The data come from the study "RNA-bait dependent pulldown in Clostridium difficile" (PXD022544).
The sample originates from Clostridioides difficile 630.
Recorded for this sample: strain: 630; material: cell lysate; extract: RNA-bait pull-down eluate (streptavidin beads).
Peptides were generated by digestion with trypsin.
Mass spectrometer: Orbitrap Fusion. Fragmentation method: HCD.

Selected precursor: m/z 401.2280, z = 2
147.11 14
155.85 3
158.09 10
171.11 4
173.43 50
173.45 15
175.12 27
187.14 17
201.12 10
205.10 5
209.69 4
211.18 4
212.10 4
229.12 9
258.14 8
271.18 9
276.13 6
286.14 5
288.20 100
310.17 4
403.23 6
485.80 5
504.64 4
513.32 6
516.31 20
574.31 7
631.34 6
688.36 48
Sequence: IGDLDLR 99%
Mods: none; Chemical formula: C34H60N10O12; Monoisotopic mass: 800.4392 Da; Precursor error: +2.8 ppm; Matched intensity: 64%; Backbone bonds with an ion: 6 of 6; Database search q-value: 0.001; Protein match: Iron hydrogenase (hydA, Q180F8); Observed mass: 800.441 Da; Residues the ladder does not order: none
Explained peaks: y2 at 288.20, y6 at 688.36, y1 at 175.12, y4 at 516.31, internal DL-CO at 201.12, y1-NH3 at 158.09, y2-NH3 at 271.18, internal DL at 229.12, a3 at 258.14, y5 at 631.34, y3 at 403.23, b3 at 286.14, b2 at 171.11